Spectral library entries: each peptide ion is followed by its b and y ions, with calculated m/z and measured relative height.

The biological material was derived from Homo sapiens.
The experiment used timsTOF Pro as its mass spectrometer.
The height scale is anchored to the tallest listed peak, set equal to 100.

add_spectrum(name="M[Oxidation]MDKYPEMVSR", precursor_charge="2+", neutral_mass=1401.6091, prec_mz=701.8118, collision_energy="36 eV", mz=np.array([361.219,492.260,522.205,685.268,718.355,881.419,1009.514]), rel=np.array([57.3,35.4,58.2,66.4,54.5,100.0,70.0]), label=["y3","y4","b4","b5","y6","y7","y8"])

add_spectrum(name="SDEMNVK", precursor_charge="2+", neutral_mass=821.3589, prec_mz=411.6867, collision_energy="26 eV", mz=np.array([246.181,332.109,360.224,463.149,491.265,620.307,735.334]), rel=np.array([43.0,33.5,50.5,34.0,100.0,60.0,45.0]), label=["y2","b3","y3","b4","y4","y5","y6"])

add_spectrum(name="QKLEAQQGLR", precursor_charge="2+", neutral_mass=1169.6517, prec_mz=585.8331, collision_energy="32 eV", mz=np.array([370.245,473.283,601.342,672.379,801.421,914.505,1042.600]), rel=np.array([36.7,17.4,27.7,7.2,34.8,100.0,25.8]), label=["b3","y4","y5","y6","y7","y8","y9"])

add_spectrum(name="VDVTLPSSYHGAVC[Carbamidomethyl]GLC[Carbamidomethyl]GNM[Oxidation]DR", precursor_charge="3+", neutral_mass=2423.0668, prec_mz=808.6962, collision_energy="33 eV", mz=np.array([314.171,384.642,415.219,469.695,528.303,549.710,551.224,608.246,625.356,663.273,663.838,731.803,768.276,813.335,856.851,900.367,938.382,948.893,1005.435,1055.959,1098.412,1105.493,1163.006,1227.600,1268.518,1325.540]), rel=np.array([42.6,66.1,65.0,35.7,38.3,51.6,35.4,27.8,37.9,25.3,23.5,27.4,22.7,37.2,46.2,35.4,44.4,100.0,48.7,70.0,17.0,70.0,37.9,28.5,23.5,28.9]), label=["b3","y6²⁺","b4","y8²⁺","b5","y9²⁺","y4","y5","b6","y12²⁺","b13²⁺","y13²⁺","y6","y14²⁺","y15²⁺","y16²⁺","y8","y17²⁺","y18²⁺","y19²⁺","y9","y20²⁺","y21²⁺","b12","y11","y12"])

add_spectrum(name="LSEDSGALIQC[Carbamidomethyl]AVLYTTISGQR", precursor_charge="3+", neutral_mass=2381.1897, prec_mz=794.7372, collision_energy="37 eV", mz=np.array([360.199,445.193,447.231,560.315,660.284,661.363,762.410,773.368,886.452,925.474,1038.558,1245.578,1344.646]), rel=np.array([44.8,73.0,100.0,52.9,60.4,48.9,36.2,82.2,55.8,28.7,34.5,5.2,50.0]), label=["y3","b4","y4","y5","b7","y6","y7","b8","b9","y8","y9","b12","b13"])

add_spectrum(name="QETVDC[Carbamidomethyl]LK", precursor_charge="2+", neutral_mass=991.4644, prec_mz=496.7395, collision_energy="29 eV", mz=np.array([420.228,535.254,573.251,634.323,735.371,846.366,864.413]), rel=np.array([100.0,31.3,31.3,46.0,33.2,6.2,27.0]), label=["y3","y4","b5","y5","y6","b7","y7"])

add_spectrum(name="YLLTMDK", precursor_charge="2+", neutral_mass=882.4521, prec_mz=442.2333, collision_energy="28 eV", mz=np.array([262.140,393.180,491.286,494.228,607.312,720.396,737.354]), rel=np.array([100.0,52.7,71.9,58.9,83.5,93.8,58.9]), label=["y2","y3","b4","y4","y5","y6","b6"])

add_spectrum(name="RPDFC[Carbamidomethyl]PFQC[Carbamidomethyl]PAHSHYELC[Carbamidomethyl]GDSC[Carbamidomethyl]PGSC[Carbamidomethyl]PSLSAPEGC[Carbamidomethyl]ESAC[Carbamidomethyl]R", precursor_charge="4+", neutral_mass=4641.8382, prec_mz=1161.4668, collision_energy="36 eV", mz=np.array([493.219,533.208,760.827,782.292,839.313,961.396,1065.409,1223.478,1361.538,1520.647]), rel=np.array([42.7,100.0,69.1,35.4,67.3,53.6,57.3,30.9,88.2,45.5]), label=["y4","y9²⁺","y14²⁺","y6","y7","y18²⁺","y9","y11","b22²⁺","y14"])

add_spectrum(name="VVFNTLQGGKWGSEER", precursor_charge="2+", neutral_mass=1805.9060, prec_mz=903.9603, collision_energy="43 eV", mz=np.array([346.213,433.204,577.258,674.387,763.337,802.446,1005.475,1044.584,1133.533,1230.663,1246.617,1608.776]), rel=np.array([100.0,49.3,92.1,55.7,47.1,75.0,31.4,31.4,50.7,30.7,7.9,46.4]), label=["b3","y3","y5","b6","y6","b7","y9","b10","y10","b11","y11","y14"])

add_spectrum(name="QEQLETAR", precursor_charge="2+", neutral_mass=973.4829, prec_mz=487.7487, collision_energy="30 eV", mz=np.array([246.156,258.108,347.204,476.246,589.330,717.389,846.432]), rel=np.array([57.0,44.2,57.4,90.8,100.0,75.9,35.4]), label=["y2","b2","y3","y4","y5","y6","y7"])

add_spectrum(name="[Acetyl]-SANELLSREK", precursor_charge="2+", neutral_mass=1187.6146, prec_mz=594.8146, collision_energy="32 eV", mz=np.array([315.130,444.173,519.289,557.257,632.373,745.457,874.499,988.542]), rel=np.array([39.9,100.0,42.3,36.1,96.1,36.1,36.1,36.5]), label=["b3","b4","y4","b5","y5","y6","y7","y8"])

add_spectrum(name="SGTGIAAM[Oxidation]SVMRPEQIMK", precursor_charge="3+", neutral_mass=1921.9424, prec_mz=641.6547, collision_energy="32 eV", mz=np.array([487.251,683.338,718.857,745.391,754.375,810.917,839.428,889.952]), rel=np.array([50.4,85.8,93.8,99.1,93.8,97.4,100.0,85.8]), label=["b6","y11²⁺","y12²⁺","y6","y13²⁺","y14²⁺","y15²⁺","y16²⁺"])